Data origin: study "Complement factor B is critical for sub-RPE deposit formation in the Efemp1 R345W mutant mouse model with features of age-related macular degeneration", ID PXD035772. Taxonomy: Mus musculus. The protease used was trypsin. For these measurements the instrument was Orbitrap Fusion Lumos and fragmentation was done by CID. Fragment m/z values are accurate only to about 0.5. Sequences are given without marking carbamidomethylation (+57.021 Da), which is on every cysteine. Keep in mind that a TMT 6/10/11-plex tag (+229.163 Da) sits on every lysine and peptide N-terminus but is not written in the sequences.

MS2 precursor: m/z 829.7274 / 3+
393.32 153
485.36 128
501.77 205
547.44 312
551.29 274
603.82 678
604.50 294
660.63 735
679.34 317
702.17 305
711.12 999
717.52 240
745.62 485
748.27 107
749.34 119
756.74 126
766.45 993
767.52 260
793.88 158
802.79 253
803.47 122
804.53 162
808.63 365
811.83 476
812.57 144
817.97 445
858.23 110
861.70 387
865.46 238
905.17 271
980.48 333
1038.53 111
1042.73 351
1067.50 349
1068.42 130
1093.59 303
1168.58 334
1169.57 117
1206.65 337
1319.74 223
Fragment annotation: 393.32 [b1], 551.29 [y4], 604.50 [b3], 660.63 [b9(2+)], 679.34 [y5], 702.17 [b10-18(2+)], 711.12 [b10(2+)], 717.52 [b4], 745.62 [b11-18(2+)], 749.34 [y6-17], 766.45 [y6], 767.52 [y6 M+1], 804.53 [b5], 811.83 [b12(2+)], 861.70 [b13(2+)], 865.46 [y7], 905.17 [b14(2+)], 980.48 [y8], 1042.73 [b16(2+)], 1067.50 [y9], 1068.42 [y9 M+1], 1093.59 [b7], 1168.58 [y10], 1169.57 [y10 M+1], 1206.65 [b8], 1319.74 [b9]
Peptide candidates:
#1 YPNISCELLTSDVSQM[Oxidation]NDR: near certain
Mass error: -0.7 ppm
Intensity explained: 74%
From protein: Serine/threonine-protein phosphatase 6 regulatory subunit 3 (Ppp6r3, Q922D4)
Protein positions: 77-95
Precursor neutral mass: 2486.160 Da